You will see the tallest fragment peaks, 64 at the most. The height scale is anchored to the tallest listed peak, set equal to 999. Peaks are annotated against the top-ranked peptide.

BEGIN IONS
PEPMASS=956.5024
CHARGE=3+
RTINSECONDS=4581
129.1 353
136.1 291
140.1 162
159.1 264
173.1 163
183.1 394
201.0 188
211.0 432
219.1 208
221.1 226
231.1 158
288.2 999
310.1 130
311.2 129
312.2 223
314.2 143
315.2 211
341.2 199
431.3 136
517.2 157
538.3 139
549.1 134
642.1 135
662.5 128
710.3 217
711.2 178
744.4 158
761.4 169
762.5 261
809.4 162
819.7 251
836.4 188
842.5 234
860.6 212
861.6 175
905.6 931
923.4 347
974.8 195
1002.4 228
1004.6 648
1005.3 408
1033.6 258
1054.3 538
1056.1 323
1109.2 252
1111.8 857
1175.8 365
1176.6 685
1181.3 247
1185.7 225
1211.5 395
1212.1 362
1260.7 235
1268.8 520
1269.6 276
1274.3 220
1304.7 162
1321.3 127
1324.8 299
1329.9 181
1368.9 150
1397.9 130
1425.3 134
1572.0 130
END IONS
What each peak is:
m/z 288.2: y2 +LR
m/z 819.7: y15++
m/z 905.6: y17++ +GD
m/z 1004.6: y19++ +VV
m/z 1054.3: y20++ +V
m/z 1111.8: y21++ +D
m/z 1176.6: y22++ +E
m/z 1211.5: y23++ +A
m/z 1268.8: y24++ +N
m/z 1368.9: y26++ +SI
m/z 219.1: b2 +MS
m/z 517.2: b5 +INA
m/z 761.4: b7 +ED
m/z 860.6: b8 +V
m/z 836.4: b16++
m/z 201.0: b2-H2O
m/z 314.2: b3-H2O
m/z 842.5: b8-H2O
Candidate: MSINAEDVVVGDLVEVKGGDRIPADLR (99%)
Chemical formula: C122H207N35O42S | Calculated monoisotopic mass: 2866.4859 Da | Error: -0.2 ppm | Source protein: Sodium/potassium-transporting ATPase subunit alpha-1 (Atp1a1, Q8VDN2) | Position in protein: 178-204 | Order not shown by the fragments: G11-D12, L13-V16, K17-D25, L26-R27

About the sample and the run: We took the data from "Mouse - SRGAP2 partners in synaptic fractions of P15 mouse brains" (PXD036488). This one is from Mus musculus. Experimental condition: strain: Swiss; material: brain synaptic membrane fraction; time: postnatal day 15; extract: co-immunoprecipitation, on-bead tryptic digest. enzyme=trypsin. Fragmentation: HCD; instrument: Orbitrap Fusion. Fragment m/z values are accurate only to about 0.5.